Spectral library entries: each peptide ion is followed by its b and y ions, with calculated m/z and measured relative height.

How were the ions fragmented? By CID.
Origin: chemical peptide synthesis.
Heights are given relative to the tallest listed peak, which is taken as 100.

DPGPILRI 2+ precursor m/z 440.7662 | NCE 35
213.087 25 b2
257.689 3 y4 2+
270.108 24 b3
288.203 14 y2
306.216 27 y5 2+
334.726 100 y6 2+
367.161 3 b4
375.219 20 b7 2+
383.253 56 y7 2+
401.287 38 y3
480.245 7 b5
514.371 28 y4
593.329 5 b6
611.424 69 y5
668.445 54 y6
749.430 2 b7

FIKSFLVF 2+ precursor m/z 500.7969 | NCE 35
166.086 33 y1
261.160 11 b2
265.155 12 y2
368.723 2 b6 2+
378.239 1 y3
389.255 3 b3
418.257 35 b7 2+
476.287 1 b4
612.339 1 y5
623.355 2 b5
736.439 30 b6
740.434 32 y6
835.508 100 b7

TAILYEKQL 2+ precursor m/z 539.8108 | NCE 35
173.092 1 b2
259.153 2 y4 2+
260.160 7 y2
286.176 13 b3
340.684 4 y5 2+
388.255 14 y3
397.226 4 y6 2+
399.260 28 b4
410.234 3 b7 2+
453.768 26 y7 2+
474.263 100 b8 2+
489.287 11 y8 2+
517.298 76 y4
562.324 9 b5
680.361 68 y5
691.366 12 b6
793.445 36 y6
819.461 23 b7
906.529 10 y7
947.520 45 b8

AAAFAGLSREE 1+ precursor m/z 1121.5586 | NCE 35
361.187 5 b4
432.224 7 b5
433.204 7 y3
489.246 10 b6
520.236 5 y4
602.330 13 b7
633.320 7 y5
689.362 8 b8
690.342 17 y6
761.379 19 y7
845.463 96 b9
908.447 15 y8
974.505 100 b10
979.484 22 y9
1050.521 29 y10

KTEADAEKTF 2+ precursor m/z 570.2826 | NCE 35
166.086 3 y1
230.150 3 b2
267.134 31 y2
359.193 4 b3
395.229 10 y3
430.230 6 b4
437.219 4 b8 2+
487.743 48 b9 2+
506.235 2 y9 2+
524.271 3 y4
545.257 24 b5
595.309 16 y5
616.294 8 b6
710.336 7 y6
745.336 33 b7
781.373 11 y7
873.431 100 b8
910.415 13 y8
1011.463 36 y9

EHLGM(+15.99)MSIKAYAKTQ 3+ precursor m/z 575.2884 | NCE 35
248.124 4 y2
267.109 6 b2
341.182 1 y6 2+
376.219 2 y3
380.193 6 b3
401.665 1 b7 2+
405.229 9 y7 2+
447.256 8 y4
458.207 1 b8 2+
461.771 4 y8 2+
505.287 7 y9 2+
522.254 3 b9 2+
557.773 28 b10 2+
610.320 10 y5
644.325 7 y11 2+
672.836 89 y12 2+
674.823 3 b12 2+
681.357 17 y6
715.290 2 b6
729.378 100 y13 2+
738.871 7 b13 2+
789.394 32 b14 2+
797.908 2 y14 2+
809.452 4 y7
915.406 2 b8

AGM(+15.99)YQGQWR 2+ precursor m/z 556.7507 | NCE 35
175.119 9 y1
276.101 20 b3
361.198 44 y2
419.204 1 y6 2+
439.165 20 b4
489.257 13 y3
492.721 62 y7 2+
521.232 18 y8 2+
546.278 100 y4
567.223 24 b5
624.245 5 b6
674.337 51 y5
752.303 22 b7
837.400 68 y6
938.383 15 b8
984.436 1 y7

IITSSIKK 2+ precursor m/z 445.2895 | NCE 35
147.113 3 y1
227.175 21 b2
275.208 2 y2
328.223 3 b3
332.205 4 y6 2+
372.237 2 b7 2+
388.292 2 y3
388.747 8 y7 2+
415.255 2 b4
475.324 3 y4
502.287 1 b5
562.356 7 y5
615.371 3 b6
663.404 100 y6
743.466 3 b7
776.488 6 y7